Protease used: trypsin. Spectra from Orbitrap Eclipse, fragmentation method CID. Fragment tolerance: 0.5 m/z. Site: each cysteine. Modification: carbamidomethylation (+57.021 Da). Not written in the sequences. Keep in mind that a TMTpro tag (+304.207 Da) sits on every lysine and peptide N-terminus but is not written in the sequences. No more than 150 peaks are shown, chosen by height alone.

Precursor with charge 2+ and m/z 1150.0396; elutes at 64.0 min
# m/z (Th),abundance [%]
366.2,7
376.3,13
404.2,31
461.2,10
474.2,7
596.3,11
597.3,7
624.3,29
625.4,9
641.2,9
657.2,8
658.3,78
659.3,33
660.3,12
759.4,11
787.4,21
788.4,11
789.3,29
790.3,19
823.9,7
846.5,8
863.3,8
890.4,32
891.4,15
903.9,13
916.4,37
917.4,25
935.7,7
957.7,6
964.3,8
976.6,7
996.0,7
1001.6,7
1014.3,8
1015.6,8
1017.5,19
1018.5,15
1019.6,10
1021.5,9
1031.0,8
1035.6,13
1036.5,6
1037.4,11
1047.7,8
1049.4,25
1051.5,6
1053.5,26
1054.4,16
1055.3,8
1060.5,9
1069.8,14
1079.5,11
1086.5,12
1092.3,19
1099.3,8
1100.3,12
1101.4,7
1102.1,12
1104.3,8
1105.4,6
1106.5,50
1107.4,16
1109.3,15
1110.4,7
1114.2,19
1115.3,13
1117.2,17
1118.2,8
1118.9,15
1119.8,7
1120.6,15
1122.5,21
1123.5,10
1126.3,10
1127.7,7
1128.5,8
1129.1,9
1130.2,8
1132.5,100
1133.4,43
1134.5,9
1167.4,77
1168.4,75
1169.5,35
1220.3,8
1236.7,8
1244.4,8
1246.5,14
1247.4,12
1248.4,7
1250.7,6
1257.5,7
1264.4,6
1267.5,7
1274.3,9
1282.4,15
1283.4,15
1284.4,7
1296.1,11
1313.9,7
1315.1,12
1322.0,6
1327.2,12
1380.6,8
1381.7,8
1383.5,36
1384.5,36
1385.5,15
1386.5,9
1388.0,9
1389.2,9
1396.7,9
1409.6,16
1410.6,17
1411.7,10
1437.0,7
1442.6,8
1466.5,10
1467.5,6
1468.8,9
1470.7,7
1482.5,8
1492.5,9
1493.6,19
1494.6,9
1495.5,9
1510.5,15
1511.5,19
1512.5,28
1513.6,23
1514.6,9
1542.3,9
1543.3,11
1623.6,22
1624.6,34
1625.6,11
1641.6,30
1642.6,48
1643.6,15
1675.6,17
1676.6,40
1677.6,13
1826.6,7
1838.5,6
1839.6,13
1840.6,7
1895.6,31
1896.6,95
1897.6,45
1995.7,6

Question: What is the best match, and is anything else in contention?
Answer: VGYYETDNYTMPSPAMR, probability 0.99

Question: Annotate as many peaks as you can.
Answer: [(474.2, "y(4)"), (658.3, "y(6)"), (789.3, "y(7)"), (890.4, "y(8)"), (1053.5, "y(9)"), (1167.4, "y(10)"), (1282.4, "y(11)"), (1383.5, "y(12)"), (1512.5, "y(13)"), (1675.6, "y(14)"), (1895.6, "y(16)"), (404.2, "b(1)"), (461.2, "b(2)"), (624.3, "b(3)"), (787.4, "b(4)"), (916.4, "b(5)"), (1017.5, "b(6)"), (1132.5, "b(7)"), (1246.5, "b(8)"), (1409.6, "b(9)"), (1510.5, "b(10)"), (1641.6, "b(11)"), (641.2, "y(6)-NH3"), (1495.5, "y(13)-NH3"), (1493.6, "b(10)-NH3"), (1623.6, "b(11)-H2O"), (376.3, "a(1)"), (596.3, "a(3)"), (759.4, "a(4)"), (1381.7, "a(9)"), (625.4, "b(3) 13C"), (659.3, "y(6) 13C"), (788.4, "b(4) 13C"), (790.3, "y(7) 13C"), (891.4, "y(8) 13C"), (917.4, "b(5) 13C"), (1018.5, "b(6) 13C"), (1054.4, "y(9) 13C"), (1133.4, "b(7) 13C"), (1247.4, "b(8) 13C"), (1283.4, "y(11) 13C"), (1384.5, "y(12) 13C"), (1410.6, "b(9) 13C"), (1513.6, "y(13) 13C")]

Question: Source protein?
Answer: Fatty-acid amide hydrolase 1 (FAAH, O00519), residues 327 to 343.

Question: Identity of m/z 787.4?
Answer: The ion b(4) accounts for m/z 787.4: the first 4 residues (VGYY), charge 1+.